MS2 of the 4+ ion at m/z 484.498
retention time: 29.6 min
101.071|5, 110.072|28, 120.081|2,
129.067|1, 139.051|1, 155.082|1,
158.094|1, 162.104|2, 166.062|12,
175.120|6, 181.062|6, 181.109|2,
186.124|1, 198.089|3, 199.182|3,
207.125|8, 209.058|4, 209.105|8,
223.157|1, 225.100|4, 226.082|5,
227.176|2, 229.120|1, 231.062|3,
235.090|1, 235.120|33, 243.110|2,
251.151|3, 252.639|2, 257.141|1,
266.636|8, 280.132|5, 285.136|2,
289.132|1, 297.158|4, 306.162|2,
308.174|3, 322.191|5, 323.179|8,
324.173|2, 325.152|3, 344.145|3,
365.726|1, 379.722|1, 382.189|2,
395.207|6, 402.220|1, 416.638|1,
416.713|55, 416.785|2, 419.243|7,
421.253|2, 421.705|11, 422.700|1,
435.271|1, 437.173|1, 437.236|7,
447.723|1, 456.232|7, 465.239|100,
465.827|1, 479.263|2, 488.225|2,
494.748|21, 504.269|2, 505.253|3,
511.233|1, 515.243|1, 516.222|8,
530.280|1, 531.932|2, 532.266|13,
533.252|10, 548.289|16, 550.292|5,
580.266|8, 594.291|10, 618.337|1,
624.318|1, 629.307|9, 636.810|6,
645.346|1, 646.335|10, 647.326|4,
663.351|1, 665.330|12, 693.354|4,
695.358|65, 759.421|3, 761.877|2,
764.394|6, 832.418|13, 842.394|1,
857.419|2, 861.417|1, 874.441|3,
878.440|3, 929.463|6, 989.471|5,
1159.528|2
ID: QNVAHLLDDPHFELMR - very high
Monoisotopic mass: 1933.9469 Da
Share of listed intensity explained: 79%
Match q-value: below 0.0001
Source protein: UDP-glucuronate decarboxylase (C3Y92_03565, A0A4P6HMN3)
Observed mass: 1933.963 Da
Order not shown by the fragments: Q1-N2
Interpreted peaks: y7++ (465.24); y5+ (695.36); y6++ (416.71); internal PH (235.12); immonium H (110.07); b9-H2O++ (494.75); y4+ (548.29); y6+ (832.42); b5-H2O+ (532.27); b6-NH3+ (646.34); b5-NH3+ (533.25); y9++ (580.27); internal PH-CO (207.13); internal AH (209.11); b6-H2O++ (323.18); b5-H2O++ (266.64); y3+ (419.24); b8-H2O++ (437.24); y7-H2O++ (456.23); y10++ (636.81); y7+ (929.46); y1+ (175.12); b4-H2O+ (395.21); b2-NH3+ (226.08); a1+ (101.07); b9-NH3+ (989.47); internal AHL (322.19); y11++ (693.35); b2-H2O+ (225.10); internal HL (251.15); internal LL-CO (199.18); internal VAH (308.17); b7-NH3+ (759.42); internal LDD (344.15); internal DD (231.06); b3-NH3+ (325.15); b8-NH3+ (874.44); immonium F (120.08); y2+ (306.16); internal HF (285.14); internal PHF (382.19); b2+ (243.11); internal AH-CO (181.11); y13+++ (531.93); y9+ (1159.53); internal LL (227.18); y12++ (761.88); internal HLLD (479.26); b6-H2O+ (645.35); internal PHFEL (624.32); b7-H2O++ (379.72); y2-NH3+ (289.13); y1-NH3+ (158.09); internal HL-CO (223.16); internal PHFE (511.23); internal HF-CO (257.14); internal LD (229.12); internal AHLL (435.27); y3-NH3+ (402.22); y4-H2O+ (530.28)

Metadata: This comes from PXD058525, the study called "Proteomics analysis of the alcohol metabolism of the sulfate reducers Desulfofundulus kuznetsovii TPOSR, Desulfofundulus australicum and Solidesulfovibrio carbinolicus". Recorded for this sample: material: cells; genotype: wild type; treatment: electron donor: ethanol; dose: 20 mM; medium: sulfate basal medium with cobalt and vitamin B12; time: mid-exponential phase. The proteins had been digested by trypsin. These are HCD spectra acquired on Orbitrap Exploris 480.